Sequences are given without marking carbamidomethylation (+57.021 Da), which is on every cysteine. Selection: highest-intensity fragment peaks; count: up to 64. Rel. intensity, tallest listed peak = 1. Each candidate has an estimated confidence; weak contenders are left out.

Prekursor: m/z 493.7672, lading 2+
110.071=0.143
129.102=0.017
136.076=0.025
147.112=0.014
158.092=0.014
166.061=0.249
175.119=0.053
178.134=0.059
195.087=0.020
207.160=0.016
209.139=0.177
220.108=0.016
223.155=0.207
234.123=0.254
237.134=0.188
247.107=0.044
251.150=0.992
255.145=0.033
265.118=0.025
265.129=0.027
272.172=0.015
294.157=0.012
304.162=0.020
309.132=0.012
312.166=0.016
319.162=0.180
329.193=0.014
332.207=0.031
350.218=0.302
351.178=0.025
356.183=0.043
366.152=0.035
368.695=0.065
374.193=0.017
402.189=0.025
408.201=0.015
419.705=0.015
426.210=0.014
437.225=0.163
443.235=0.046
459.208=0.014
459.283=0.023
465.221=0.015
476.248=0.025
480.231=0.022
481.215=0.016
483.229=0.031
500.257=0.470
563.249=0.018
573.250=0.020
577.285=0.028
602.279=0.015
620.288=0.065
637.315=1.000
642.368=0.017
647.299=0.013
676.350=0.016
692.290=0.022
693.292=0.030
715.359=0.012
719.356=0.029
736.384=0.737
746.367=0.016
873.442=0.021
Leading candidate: LHVHGGGGPR
Confidence: 99%
Modified residues: none
Elemental formula: C42H67N17O11
Monoisotopic mass: 985.5206 Da
Protein match: Basement membrane-specific heparan sulfate proteoglycan core protein (HSPG2, P98160)
Protein positions: 1948-1957
Protein's organism: Homo sapiens
Precursor neutral mass: 985.520 Da
Order not fixed by the main ion series: none
Peak identities:
110.071=0.143 "Imm-H"
129.102=0.017 "n/a"
136.076=0.025 "n/a"
147.112=0.014 "n/a"
158.092=0.014 "y1-NH3"
166.061=0.249 "n/a"
175.119=0.053 "y1"
178.134=0.059 "n/a"
195.087=0.020 "internal HG"
207.160=0.016 "n/a"
209.139=0.177 "internal HV-CO"
220.108=0.016 "n/a"
223.155=0.207 "a2"
234.123=0.254 "n/a"
237.134=0.188 "internal HV"
247.107=0.044 "n/a"
251.150=0.992 "b2"
255.145=0.033 "y2-NH3"
265.118=0.025 "n/a"
265.129=0.027 "n/a"
272.172=0.015 "y2"
294.157=0.012 "internal VHG"
304.162=0.020 "n/a"
309.132=0.012 "internal HGGG"
312.166=0.016 "y3-NH3"
319.162=0.180 "y7^2+"
329.193=0.014 "y3"
332.207=0.031 "b3-H2O"
350.218=0.302 "b3"
351.178=0.025 "internal VHGG"
356.183=0.043 "n/a"
366.152=0.035 "n/a"
368.695=0.065 "y8^2+"
374.193=0.017 "internal HVH"
402.189=0.025 "n/a"
408.201=0.015 "n/a"
419.705=0.015 "n/a"
426.210=0.014 "y5-NH3"
437.225=0.163 "y9^2+"
443.235=0.046 "y5"
459.208=0.014 "n/a"
459.283=0.023 "n/a"
465.221=0.015 "n/a"
476.248=0.025 "n/a"
480.231=0.022 "n/a"
481.215=0.016 "n/a"
483.229=0.031 "y6-NH3"
500.257=0.470 "y6"
563.249=0.018 "n/a"
573.250=0.020 "n/a"
577.285=0.028 "n/a"
602.279=0.015 "n/a"
620.288=0.065 "y7-NH3"
637.315=1.000 "y7"
642.368=0.017 "n/a"
647.299=0.013 "n/a"
676.350=0.016 "n/a"
692.290=0.022 "n/a"
693.292=0.030 "n/a"
715.359=0.012 "b8"
719.356=0.029 "y8-NH3"
736.384=0.737 "y8"
746.367=0.016 "n/a"
873.442=0.021 "y9"

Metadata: Organism: Homo sapiens. Sample details: clinical group: histologically normal; time: adult; material: urinary bladder; extract: basic reversed-phase peptide fractionation; method: basic reversed-phase fractionation, LTQ Orbitrap Elite; fraction: 07. Tandem mass spectra were obtained by HCD.